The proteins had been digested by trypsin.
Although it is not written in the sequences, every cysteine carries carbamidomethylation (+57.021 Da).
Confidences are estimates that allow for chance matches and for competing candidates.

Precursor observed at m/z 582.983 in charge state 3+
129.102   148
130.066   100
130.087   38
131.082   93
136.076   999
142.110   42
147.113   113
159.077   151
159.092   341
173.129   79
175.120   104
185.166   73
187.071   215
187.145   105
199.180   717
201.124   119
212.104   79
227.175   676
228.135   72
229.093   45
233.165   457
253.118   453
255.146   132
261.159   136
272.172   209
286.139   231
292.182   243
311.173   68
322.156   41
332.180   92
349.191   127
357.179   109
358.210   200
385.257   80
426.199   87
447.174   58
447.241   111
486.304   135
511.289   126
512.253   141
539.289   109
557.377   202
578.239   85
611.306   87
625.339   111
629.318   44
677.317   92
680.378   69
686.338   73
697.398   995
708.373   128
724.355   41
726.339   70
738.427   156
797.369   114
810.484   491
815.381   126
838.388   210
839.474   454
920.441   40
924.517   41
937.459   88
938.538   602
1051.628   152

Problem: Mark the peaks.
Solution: {"imm(Y)": 136.076, "imm(W)": 159.092, "y1": 175.120, "internal NP": 212.104, "internal IN": 228.135, "internal NN": 229.093, "a2": 233.165, "y2-NH3": 255.146, "b2": 261.159, "y2": 272.172, "y5(2+)": 292.182, "y3": 385.257, "b3": 447.241, "y4": 486.304, "internal WYNN": 578.239, "y6-NH3": 680.378, "y6": 697.398, "y7": 810.484, "b6": 838.388, "b7-NH3": 920.441, "b7": 937.459}

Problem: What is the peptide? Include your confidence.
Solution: FIWYNNVINPTLPR
Match confidence: almost certain, 99%

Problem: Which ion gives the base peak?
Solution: The m/z 136.076 peak is imm(Y), meaning the immonium ion of tyrosine.